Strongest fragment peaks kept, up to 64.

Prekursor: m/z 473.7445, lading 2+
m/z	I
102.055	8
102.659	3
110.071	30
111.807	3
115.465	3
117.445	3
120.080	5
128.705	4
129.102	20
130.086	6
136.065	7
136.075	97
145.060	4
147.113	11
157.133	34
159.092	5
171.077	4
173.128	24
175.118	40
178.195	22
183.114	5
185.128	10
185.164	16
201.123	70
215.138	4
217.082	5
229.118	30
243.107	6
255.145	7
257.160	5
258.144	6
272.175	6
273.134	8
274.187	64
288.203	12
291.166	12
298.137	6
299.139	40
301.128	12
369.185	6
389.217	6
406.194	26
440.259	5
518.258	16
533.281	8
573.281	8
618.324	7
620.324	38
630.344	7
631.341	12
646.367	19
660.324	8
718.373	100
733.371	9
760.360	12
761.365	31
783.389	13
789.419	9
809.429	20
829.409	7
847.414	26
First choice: VESIEDVR
ID confidence: 0.99
Next best: none
Formula: C39H67N11O16
Cleavages seen: 7 of 7
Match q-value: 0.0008
Precursor neutral mass: 945.474 Da
Assignments:
mz,ion
102.06,immonium E
175.12,y1
201.12,a2
229.12,b2
257.16,y2-NH3
274.19,y2
298.14,b3-H2O
389.22,y3
518.26,y4
631.34,y5
718.37,y6
829.41,y7-H2O
847.41,y7

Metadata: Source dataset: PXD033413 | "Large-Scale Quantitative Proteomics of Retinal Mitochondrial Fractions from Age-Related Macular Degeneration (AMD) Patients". Sample source (organism): Homo sapiens. The proteins were cleaved with trypsin. Instrument for these spectra: Orbitrap Fusion Lumos.